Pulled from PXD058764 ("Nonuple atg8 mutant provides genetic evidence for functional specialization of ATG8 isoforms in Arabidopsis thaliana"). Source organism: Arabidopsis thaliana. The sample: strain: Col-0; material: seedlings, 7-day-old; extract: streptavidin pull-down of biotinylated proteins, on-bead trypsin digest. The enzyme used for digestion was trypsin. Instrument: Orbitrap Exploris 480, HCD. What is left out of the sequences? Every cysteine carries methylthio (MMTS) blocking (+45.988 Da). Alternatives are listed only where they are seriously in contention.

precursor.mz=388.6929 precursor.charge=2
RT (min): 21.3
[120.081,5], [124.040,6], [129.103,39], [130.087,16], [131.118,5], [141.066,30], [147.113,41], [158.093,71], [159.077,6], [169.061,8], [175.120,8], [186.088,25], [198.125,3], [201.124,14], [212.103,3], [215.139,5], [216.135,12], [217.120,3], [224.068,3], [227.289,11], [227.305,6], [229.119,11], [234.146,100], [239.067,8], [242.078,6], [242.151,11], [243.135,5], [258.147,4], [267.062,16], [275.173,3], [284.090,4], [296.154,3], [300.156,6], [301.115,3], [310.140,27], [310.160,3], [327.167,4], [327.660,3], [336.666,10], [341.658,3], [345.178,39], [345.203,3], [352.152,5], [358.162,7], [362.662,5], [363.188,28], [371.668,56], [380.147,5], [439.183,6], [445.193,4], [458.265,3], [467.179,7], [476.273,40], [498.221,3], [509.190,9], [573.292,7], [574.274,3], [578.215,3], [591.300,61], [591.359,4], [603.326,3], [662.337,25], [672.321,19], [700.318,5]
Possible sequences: {"NADLESK": "99%"}
Mods: none | Elemental formula: C31H53N9O14 | Precursor error: +0.1 ppm | Cleavages seen: 6 of 6 | Neutral mass: 775.371 Da
Peaks accounted for:
ion	m/z
y1-H2O	129.103
y1-NH3	130.087
y1	147.113
a2	158.093
b2-NH3	169.061
b2	186.088
internal DL-CO	201.124
internal LE-CO	215.139
y2-H2O	216.135
y2-NH3	217.120
internal DL	229.119
y2	234.146
internal LE	243.135
b3-NH3	284.090
y5^2	296.154
internal ADL	300.156
b3	301.115
y3-H2O	345.178
internal DLE	358.162
y3	363.188
internal DLES	445.193
y4-H2O	458.265
y4	476.273
y5-H2O	573.292
y5-NH3	574.274
y5	591.300
y6	662.337